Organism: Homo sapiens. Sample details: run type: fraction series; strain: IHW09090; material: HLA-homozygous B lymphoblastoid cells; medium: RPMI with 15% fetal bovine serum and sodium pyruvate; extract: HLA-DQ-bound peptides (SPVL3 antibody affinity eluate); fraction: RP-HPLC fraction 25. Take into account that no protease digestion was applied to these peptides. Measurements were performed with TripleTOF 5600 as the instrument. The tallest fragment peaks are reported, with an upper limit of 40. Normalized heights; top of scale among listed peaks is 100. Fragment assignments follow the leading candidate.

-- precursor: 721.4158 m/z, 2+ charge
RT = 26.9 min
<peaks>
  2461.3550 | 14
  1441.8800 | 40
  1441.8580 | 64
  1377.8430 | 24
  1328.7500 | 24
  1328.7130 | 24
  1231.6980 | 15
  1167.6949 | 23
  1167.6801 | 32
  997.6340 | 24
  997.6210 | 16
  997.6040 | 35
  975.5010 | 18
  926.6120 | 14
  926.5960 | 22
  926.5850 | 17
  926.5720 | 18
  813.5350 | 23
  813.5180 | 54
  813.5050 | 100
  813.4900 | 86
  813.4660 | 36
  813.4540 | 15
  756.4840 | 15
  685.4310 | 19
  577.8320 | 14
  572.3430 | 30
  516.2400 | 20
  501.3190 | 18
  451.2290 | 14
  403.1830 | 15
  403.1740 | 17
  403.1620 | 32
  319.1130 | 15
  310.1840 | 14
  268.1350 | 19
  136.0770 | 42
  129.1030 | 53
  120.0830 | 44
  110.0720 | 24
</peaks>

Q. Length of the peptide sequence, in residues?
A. 15 residues in total.

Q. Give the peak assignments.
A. 501.32 = y5, 572.34 = y6, 685.43 = y7, 756.48 = y8, 813.49 = y9, 926.57 = y10, 997.62 = y11, 1231.70 = y13, 1328.75 = y14, 516.24 = b5, 577.83 = b12^2, 1167.69 = y13-CH4SO, 403.16 = PSM[+15.9949]A internal

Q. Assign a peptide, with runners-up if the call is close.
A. IPSM[+15.9949]AIGAIAGRIVG
Confidence in the match: confident, 99%
Other possibilities: n/a

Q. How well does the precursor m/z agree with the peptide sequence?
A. theoretical_mz=721.4134; error=+3.3 ppm.

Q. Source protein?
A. H(+)/Cl(-) exchange transporter 3 (CLCN3, P51790), residues 528 to 542.

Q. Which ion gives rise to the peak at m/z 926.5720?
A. The m/z 926.5720 peak is y10, meaning the last 10 residues (IGAIAGRIVG), charge 1+.

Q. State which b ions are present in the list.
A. b5 and b12.